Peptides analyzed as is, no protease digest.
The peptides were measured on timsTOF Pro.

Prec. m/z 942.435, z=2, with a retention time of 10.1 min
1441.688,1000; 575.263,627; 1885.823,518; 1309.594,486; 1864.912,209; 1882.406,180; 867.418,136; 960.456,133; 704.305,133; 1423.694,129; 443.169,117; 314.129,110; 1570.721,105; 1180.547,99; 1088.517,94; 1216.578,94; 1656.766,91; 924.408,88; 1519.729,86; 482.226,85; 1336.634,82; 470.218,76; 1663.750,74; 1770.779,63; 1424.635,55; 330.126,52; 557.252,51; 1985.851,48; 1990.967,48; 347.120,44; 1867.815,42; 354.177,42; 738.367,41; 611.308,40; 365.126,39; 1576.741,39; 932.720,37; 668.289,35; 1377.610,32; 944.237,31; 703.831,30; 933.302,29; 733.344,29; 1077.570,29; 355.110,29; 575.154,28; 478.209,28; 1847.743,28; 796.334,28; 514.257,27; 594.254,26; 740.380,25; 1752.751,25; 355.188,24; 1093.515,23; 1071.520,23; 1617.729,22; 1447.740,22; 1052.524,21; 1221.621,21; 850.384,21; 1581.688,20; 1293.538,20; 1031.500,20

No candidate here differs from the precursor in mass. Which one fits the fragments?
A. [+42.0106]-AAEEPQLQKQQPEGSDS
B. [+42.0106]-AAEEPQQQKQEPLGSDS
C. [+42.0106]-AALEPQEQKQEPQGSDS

[+42.0106]-AAEEPQQQKQEPLGSDS, option B. The counts of b and y ions that match are 11 for A, 21 for B and 5 for C.

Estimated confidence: 99%
Peaks accounted for: 314.129 [b3]; 330.126 [AEE internal]; 347.120 [y4-18]; 354.177 [PQQ internal]; 365.126 [y4]; 443.169 [b4]; 470.218 [PLGSD internal]; 478.209 [y5]; 514.257 [QKQE internal]; 557.252 [y6-18]; 575.263 [y6]; 668.289 [b6]; 703.831 [b12^2]; 704.305 [y7]; 796.334 [b7]; 850.384 [y15^2]; 924.408 [b8]; 960.456 [y9]; 1088.517 [y10]; 1180.547 [b10]; 1216.578 [y11]; 1309.594 [b11]; 1423.694 [y13-18]; 1424.635 [y13-17]; 1441.688 [y13]; 1519.729 [b13]; 1570.721 [y14]; 1576.741 [b14]; 1663.750 [b15]; 1770.779 [y16]